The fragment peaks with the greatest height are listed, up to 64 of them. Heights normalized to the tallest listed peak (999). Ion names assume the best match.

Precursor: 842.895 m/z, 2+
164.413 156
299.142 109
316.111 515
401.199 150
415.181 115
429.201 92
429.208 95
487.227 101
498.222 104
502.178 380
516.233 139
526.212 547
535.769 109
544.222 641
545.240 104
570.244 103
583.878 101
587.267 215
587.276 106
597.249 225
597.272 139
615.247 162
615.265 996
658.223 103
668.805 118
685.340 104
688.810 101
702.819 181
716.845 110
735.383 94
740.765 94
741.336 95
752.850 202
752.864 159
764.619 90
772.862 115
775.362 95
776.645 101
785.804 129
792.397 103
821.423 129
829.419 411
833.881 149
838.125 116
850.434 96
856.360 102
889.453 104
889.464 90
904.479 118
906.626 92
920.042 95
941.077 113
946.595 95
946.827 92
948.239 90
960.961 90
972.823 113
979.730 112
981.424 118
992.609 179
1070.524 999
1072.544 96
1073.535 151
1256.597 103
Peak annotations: 829.42 = y7, 1070.52 = y10, 535.77 = y10²⁺, 1256.60 = y12, 685.34 = y13²⁺, 316.11 = b3, 429.20 = b4, 544.22 = b5, 615.27 = b6, 856.36 = b9, 702.82 = b14²⁺, 526.21 = b5-H2O, 597.25 = b6-H2O, 516.23 = a5, 587.27 = a6, 833.88 = precursor-H2O²⁺, 415.18 = int(DLDA)
Sequence: AEDLDAPGSPNSHIVY [90%]
Modified residues: none | Molecular formula: C73H109N19O27 | Calculated monoisotopic mass: 1683.7740 Da | Share of listed intensity explained: 50% | From protein: Cadherin-16 (Cdh16, O88338) | Measured neutral mass: 1683.775 Da

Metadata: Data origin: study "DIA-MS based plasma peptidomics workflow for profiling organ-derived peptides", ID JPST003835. Organism(s): Mus musculus. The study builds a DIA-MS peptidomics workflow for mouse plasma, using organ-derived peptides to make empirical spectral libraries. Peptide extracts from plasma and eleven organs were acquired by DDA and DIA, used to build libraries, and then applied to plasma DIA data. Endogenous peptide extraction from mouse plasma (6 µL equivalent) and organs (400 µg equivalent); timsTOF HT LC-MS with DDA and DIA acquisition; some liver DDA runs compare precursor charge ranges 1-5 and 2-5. No protease was used to prepare these peptides. Data were collected on timsTOF HT.